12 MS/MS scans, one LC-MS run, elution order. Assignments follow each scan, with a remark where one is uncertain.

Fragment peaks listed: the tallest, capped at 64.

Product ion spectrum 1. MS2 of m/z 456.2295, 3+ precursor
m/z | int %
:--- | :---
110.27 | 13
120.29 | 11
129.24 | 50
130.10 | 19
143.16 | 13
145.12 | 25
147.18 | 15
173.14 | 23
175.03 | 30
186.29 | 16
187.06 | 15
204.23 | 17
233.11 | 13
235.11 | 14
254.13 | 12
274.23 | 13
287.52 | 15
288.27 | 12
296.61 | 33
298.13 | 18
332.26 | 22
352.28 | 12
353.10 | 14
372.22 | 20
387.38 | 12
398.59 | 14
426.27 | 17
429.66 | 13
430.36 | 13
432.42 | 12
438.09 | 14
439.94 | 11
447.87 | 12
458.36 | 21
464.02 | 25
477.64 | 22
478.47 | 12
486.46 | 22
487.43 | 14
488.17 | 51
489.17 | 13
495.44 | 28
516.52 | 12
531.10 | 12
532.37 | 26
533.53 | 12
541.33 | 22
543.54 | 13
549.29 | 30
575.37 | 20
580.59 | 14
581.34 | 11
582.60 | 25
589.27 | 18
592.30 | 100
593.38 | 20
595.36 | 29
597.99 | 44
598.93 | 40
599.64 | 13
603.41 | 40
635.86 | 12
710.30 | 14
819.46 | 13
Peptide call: (carb)-EYRGPEPYKGK
P(correct): 0.90
Peak annotations: 147.18 y1+ | 204.23 y2+ | 332.26 y3+ | 495.44 y4+ | 592.30 y5+ | 296.61 y5++ | 516.52 y9++ | 597.99 y10++ | 173.14 b1+ | 549.29 b4+ | 582.60 b9++ | 145.12 a1+ | 593.38 y5+ M+1

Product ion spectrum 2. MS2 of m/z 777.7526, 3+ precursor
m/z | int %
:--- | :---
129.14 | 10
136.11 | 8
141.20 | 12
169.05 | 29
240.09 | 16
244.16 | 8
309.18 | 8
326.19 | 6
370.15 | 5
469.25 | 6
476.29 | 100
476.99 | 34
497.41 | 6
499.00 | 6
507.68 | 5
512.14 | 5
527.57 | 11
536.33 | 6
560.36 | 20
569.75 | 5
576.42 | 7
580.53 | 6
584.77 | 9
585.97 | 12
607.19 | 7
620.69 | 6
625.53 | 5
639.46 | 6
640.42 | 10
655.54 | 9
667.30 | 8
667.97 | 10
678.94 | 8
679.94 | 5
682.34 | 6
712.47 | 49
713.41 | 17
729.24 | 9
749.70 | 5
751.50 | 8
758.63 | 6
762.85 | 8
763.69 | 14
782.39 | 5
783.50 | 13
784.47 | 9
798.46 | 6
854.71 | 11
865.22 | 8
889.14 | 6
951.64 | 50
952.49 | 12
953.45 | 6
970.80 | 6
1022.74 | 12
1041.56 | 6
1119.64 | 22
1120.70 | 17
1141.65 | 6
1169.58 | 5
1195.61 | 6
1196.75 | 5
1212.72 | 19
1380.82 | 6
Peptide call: no confident match

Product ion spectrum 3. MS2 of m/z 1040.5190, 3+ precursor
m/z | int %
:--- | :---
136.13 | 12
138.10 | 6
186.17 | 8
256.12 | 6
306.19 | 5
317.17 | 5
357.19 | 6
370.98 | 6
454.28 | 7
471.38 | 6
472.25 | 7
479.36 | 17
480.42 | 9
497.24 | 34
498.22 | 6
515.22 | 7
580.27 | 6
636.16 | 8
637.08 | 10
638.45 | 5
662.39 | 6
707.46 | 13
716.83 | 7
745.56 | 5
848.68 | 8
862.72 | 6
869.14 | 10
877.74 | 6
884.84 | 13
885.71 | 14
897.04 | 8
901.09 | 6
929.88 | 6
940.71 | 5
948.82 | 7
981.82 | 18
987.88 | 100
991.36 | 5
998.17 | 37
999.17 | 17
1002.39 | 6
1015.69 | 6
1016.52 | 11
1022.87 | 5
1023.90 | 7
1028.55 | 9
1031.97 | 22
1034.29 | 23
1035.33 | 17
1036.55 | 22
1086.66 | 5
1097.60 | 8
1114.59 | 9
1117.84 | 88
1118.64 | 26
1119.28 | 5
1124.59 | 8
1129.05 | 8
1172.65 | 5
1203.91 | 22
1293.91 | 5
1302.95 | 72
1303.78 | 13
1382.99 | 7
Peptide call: GTPTGTPTGDPAAPEARPVASTAPAASADVAASR picked at isotope +1
P(correct): 0.35
Peak annotations: 1086.66 y12+ | 884.84 y19++ | 998.17 y21++ | 1117.84 y24++ | 745.56 y24+++ | 1203.91 y26++ | 1302.95 y28++ | 869.14 y28+++ | 987.88 y32+++ | 256.12 b3+ | 357.19 b4+ | 515.22 b6+ | 1124.59 b13+ | 497.24 b6-H2O+ | 981.82 y32-H2O+++ or y32-NH3+++ | 1034.29 p-H2O+++ | 498.22 b6-H2O+ M+1

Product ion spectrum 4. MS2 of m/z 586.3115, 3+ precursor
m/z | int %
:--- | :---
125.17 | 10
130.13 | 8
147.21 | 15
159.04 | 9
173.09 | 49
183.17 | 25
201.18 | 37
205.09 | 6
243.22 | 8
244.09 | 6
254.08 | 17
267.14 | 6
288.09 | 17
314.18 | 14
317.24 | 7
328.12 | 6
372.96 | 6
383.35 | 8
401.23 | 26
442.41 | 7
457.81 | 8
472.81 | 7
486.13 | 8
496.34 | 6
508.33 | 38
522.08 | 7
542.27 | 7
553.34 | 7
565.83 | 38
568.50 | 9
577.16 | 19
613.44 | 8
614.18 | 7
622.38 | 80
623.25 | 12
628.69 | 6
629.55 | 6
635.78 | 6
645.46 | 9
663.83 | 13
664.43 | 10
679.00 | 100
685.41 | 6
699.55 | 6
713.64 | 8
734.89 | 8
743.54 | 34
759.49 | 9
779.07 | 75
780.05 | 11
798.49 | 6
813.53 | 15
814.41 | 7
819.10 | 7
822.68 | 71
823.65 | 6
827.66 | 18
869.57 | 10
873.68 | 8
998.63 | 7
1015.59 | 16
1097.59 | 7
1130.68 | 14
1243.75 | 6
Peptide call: LSAELLDAANNRGN(deam)AVK
P(correct): 0.75
Close rivals: LSAELLDAANN(deam)RGNAVK 0.15
The peaks do not settle the modification site.
Peak annotations, assuming the first: 147.21 y1+ | 317.24 y3+ | 645.46 y6+ | 759.49 y7+ | 472.81 y9++ | 1015.59 y10+ | 508.33 y10++ | 1130.68 y11+ | 565.83 y11++ | 1243.75 y12+ | 622.38 y12++ | 679.00 y13++ | 743.54 y14++ | 779.07 y15++ | 822.68 y16++ | 201.18 b2+ | 401.23 b4+ | 813.53 b8+ | 998.63 b10+ | 663.83 b13++ | 130.13 y1-NH3+ | 613.44 y12-H2O++ | 183.17 b2-H2O+ | 383.35 b4-H2O+ | 173.09 a2+ | 814.41 b8+ M+1

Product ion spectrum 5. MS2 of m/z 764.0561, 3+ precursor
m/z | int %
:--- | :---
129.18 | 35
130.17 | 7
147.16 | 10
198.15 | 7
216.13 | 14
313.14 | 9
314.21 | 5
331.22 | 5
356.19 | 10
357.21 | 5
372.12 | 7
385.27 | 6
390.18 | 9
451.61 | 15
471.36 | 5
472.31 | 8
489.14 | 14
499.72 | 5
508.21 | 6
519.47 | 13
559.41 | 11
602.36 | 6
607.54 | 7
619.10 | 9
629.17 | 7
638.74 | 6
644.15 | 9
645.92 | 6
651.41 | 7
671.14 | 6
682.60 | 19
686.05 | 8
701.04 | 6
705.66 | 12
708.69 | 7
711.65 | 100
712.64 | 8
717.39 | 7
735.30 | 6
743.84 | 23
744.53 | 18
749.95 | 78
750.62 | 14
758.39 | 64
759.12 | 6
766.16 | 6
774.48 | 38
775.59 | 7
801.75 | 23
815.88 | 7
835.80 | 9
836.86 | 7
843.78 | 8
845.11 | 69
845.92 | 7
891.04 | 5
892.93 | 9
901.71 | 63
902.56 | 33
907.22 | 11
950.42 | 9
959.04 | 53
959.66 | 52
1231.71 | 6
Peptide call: (carb)-DSKDLSDANANTLKGVVEATAK
P(correct): 0.40
Close rivals: DSK(carb)DLSDANANTLKGVVEATAK 0.40
The peaks do not settle the modification site.
Peak annotations, assuming the first: 147.16 y1+ | 390.18 y4+ | 717.39 y7+ | 774.48 y8+ | 902.56 y9+ | 651.41 y13++ | 708.69 y14++ | 743.84 y15++ | 801.75 y16++ | 845.11 y17++ | 901.71 y18++ | 959.04 y19++ | 682.60 y20+++ | 711.65 y21+++ | 489.14 b4+ | 602.36 b5+ | 759.12 b14++ | 129.18 y1-H2O+ | 356.19 b3-H2O+ | 749.95 b14-H2O++ | 519.47 y5+ or b15-H2O+++ | 686.05 b13-H2O++ or b20-H2O+++ | 758.39 p-H2O+++ | 775.59 y8+ M+1

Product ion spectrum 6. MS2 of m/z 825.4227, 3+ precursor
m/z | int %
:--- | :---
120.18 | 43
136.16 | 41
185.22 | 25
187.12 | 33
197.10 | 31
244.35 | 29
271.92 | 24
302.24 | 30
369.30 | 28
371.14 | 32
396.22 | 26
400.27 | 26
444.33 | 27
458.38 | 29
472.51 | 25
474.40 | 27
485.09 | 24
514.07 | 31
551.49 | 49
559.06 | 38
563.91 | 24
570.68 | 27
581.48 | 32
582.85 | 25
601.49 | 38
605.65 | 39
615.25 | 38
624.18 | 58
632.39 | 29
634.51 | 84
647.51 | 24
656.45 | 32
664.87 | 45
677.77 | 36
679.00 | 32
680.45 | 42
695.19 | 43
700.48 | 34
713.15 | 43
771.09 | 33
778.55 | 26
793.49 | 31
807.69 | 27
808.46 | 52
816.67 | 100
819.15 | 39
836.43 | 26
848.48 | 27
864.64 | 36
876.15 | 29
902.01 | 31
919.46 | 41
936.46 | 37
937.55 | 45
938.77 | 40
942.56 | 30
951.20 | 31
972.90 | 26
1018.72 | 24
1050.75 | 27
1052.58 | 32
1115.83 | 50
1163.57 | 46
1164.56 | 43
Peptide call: unidentified

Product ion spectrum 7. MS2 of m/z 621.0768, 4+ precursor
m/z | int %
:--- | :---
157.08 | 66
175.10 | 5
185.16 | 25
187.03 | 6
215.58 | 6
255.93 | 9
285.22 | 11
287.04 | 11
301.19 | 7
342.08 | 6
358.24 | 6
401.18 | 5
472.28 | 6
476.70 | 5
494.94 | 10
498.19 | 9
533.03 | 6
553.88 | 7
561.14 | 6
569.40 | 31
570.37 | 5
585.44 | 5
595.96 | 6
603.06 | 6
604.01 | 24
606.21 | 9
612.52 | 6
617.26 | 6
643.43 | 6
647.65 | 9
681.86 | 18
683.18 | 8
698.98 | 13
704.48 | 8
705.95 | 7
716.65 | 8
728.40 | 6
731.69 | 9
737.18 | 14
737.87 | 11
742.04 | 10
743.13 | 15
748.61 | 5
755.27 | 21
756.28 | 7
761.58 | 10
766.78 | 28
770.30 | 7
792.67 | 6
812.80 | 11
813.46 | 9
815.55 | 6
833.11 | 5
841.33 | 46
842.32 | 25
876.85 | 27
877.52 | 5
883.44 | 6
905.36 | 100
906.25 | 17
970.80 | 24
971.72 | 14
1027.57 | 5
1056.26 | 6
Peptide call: ALAN(deam)GNMGAGDFVRPGHVFPLIAR
P(correct): 0.70
Close rivals: ALANGN(deam)MGAGDFVRPGHVFPLIAR 0.05
The peaks do not settle the modification site.
Peak annotations, assuming the first: 175.10 y1+ | 472.28 y4+ | 569.40 y5+ | 285.22 y5++ | 716.65 y6+ | 815.55 y7+ | 553.88 y10++ | 681.86 y12++ | 755.27 y13++ | 812.80 y14++ | 876.85 y16++ | 905.36 y17++ | 604.01 y17+++ | 970.80 y18++ | 647.65 y18+++ | 1027.57 y19++ | 1056.26 y20++ | 704.48 y20+++ | 766.78 y22+++ | 185.16 b2+ | 737.18 b15++ | 883.44 b18++ | 157.08 a2+ or y1-H2O+ | 841.33 y15++ or b10-NH3+ | 570.37 y5+ M+1

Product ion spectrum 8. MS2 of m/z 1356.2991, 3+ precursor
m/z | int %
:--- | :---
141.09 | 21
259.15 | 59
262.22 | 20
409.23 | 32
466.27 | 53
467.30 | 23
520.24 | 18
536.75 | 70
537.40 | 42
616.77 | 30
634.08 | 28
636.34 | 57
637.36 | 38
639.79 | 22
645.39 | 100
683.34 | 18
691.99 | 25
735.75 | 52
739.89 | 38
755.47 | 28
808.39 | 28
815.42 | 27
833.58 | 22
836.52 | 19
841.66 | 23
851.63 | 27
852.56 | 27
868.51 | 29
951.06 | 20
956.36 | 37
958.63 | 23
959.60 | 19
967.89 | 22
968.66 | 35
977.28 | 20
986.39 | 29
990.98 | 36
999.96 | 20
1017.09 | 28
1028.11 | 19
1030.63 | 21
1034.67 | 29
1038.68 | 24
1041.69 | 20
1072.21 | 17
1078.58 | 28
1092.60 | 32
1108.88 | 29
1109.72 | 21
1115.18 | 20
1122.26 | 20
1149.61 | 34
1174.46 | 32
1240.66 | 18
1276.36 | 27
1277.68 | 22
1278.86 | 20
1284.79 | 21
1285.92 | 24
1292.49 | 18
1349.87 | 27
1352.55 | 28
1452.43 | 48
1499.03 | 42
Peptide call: MKATSDSSTSSGQNWLSVNSSPTNTGYQ(deam)ATQNVVAGFSR
P(correct): 0.35
Close rivals: MKATSDSSTSSGQNWLSVNSSPTN(deam)TGYQATQNVVAGFSR 0.25; MKATSDSSTSSGQNWLSVNSSPTNTGYQATQNVVAGFSR picked at isotope +1 0.15
Peak annotations, assuming the first: 262.22 y2+ | 409.23 y3+ | 466.27 y4+ | 537.40 y5+ | 636.34 y6+ | 1078.58 y10+ | 1149.61 y11+ | 639.79 y12++ | 999.96 y19++ | 808.39 b8+ | 691.99 b14++ | 841.66 b16++ | 520.24 y5-NH3+ | 467.30 y4+ M+1

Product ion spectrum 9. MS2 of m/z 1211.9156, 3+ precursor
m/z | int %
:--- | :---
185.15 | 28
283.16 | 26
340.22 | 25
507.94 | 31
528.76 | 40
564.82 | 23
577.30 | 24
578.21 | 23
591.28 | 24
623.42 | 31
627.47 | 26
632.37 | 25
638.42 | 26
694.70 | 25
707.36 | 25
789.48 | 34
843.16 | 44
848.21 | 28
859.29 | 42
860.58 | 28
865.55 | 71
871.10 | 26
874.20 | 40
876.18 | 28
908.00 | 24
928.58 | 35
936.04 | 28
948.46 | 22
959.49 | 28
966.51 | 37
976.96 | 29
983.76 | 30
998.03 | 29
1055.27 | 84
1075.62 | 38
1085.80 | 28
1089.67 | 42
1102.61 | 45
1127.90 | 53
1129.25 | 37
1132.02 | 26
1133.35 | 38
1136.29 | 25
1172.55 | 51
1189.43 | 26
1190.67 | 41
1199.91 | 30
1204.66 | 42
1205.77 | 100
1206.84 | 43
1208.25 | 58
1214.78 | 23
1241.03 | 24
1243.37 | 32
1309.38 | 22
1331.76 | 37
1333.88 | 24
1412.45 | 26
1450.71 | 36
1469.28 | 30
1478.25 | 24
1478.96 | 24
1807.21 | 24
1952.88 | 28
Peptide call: not identified

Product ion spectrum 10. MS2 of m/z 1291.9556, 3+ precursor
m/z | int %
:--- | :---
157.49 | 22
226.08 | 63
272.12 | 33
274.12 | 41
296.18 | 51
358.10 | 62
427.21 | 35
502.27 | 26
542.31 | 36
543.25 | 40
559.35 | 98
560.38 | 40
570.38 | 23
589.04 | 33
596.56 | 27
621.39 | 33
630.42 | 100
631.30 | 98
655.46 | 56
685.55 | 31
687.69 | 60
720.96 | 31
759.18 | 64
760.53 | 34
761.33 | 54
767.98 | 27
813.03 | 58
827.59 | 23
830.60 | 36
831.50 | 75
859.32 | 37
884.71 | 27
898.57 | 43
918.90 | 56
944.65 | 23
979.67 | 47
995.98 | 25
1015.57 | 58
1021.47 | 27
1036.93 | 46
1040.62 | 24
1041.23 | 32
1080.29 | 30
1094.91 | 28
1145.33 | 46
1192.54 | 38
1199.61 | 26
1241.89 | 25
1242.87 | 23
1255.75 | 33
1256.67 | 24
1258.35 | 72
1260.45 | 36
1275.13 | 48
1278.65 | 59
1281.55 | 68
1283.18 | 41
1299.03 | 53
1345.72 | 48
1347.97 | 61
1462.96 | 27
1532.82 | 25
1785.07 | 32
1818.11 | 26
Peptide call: NQDIAPLRAEMEAIYSPSELEGLSDEALAEAGNN(deam)VR
P(correct): 0.60
Close rivals: NQDIAPLR(cit)AEMEAIYSPSELEGLSDEALAEAGNNVR 0.10
The peaks do not settle the modification site.
Peak annotations, assuming the first: 274.12 y2+ | 760.53 y7+ | 831.50 y8+ | 1015.57 y10+ | 630.42 y12++ | 759.18 y15++ | 1036.93 y20++ | 1080.29 y21++ | 358.10 b3+ | 542.31 b5+ | 979.67 b9+ | 621.39 b6-H2O+ | 767.98 b14-H2O++ | 944.65 y9+ or y18++

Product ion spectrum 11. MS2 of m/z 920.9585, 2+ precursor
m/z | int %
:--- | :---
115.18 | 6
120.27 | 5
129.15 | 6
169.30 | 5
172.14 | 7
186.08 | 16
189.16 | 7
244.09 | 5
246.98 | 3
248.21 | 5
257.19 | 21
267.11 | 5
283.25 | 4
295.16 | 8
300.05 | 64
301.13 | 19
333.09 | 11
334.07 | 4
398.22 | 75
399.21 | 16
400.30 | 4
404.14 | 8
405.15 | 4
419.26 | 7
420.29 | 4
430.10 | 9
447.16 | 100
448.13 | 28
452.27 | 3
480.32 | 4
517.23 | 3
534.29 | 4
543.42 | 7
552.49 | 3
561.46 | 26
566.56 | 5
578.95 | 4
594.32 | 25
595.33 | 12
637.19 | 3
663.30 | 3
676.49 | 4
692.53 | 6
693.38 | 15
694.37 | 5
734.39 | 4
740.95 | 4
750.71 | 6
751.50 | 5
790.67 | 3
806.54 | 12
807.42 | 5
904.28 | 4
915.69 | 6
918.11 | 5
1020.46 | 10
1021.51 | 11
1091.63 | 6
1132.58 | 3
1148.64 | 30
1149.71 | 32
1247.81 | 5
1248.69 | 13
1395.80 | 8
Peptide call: (carb)-AGQFFVGATLNMYPGPK
P(correct): 0.90
Peak annotations: 244.09 y2+ | 398.22 y4+ | 561.46 y5+ | 692.53 y6+ | 806.54 y7+ | 1020.46 y9+ | 1091.63 y10+ | 1148.64 y11+ | 1247.81 y12+ | 115.18 b1+ | 172.14 b2+ | 300.05 b3+ | 447.16 b4+ | 594.32 b5+ | 693.38 b6+ | 1149.71 b11+ | 129.15 y1-H2O+ | 543.42 y5-H2O+ | 430.10 b4-NH3+ | 676.49 b6-NH3+ | 1132.58 b11-NH3+ | 419.26 a4+ | 120.27 F immonium | 399.21 y4+ M+1 | 448.13 b4+ M+1 | 595.33 b5+ M+1 | 694.37 b6+ M+1 | 807.42 y7+ M+1

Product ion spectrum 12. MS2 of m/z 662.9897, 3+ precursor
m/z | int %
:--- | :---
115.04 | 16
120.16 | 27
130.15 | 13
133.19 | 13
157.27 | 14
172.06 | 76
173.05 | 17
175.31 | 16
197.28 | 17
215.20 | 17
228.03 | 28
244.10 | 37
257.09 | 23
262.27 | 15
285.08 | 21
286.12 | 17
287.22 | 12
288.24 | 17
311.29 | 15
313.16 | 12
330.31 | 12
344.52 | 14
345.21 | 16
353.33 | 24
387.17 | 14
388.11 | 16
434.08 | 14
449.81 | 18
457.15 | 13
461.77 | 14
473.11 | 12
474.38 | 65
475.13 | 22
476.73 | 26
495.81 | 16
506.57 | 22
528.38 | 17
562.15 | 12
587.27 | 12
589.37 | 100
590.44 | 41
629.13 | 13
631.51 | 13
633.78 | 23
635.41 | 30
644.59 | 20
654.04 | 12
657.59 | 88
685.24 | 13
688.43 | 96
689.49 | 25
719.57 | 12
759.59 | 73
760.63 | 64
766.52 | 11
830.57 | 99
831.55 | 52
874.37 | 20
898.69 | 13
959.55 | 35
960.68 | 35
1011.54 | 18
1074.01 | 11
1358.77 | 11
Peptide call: (carb)-GALNETNGDLEAAVDWLR
P(correct): 0.85
Peak annotations: 175.31 y1+ | 288.24 y2+ | 474.38 y3+ | 589.37 y4+ | 688.43 y5+ | 759.59 y6+ | 830.57 y7+ | 959.55 y8+ | 1358.77 y12+ | 172.06 b2+ | 285.08 b3+ | 528.38 b5+ | 257.09 a3+ | 590.44 y4+ M+1 | 689.49 y5+ M+1 | 831.55 y7+ M+1

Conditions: organism=Methylorubrum extorquens PA1. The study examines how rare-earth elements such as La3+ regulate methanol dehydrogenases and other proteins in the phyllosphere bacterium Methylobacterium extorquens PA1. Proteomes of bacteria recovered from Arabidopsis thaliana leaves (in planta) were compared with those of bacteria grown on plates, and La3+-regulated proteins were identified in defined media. The sample: strain: PA1; material: bacterial cells. Digestion: trypsin. Peptides were fragmented with HCD and the spectra were recorded on Orbitrap Fusion. Fragment tolerance: 0.5 m/z.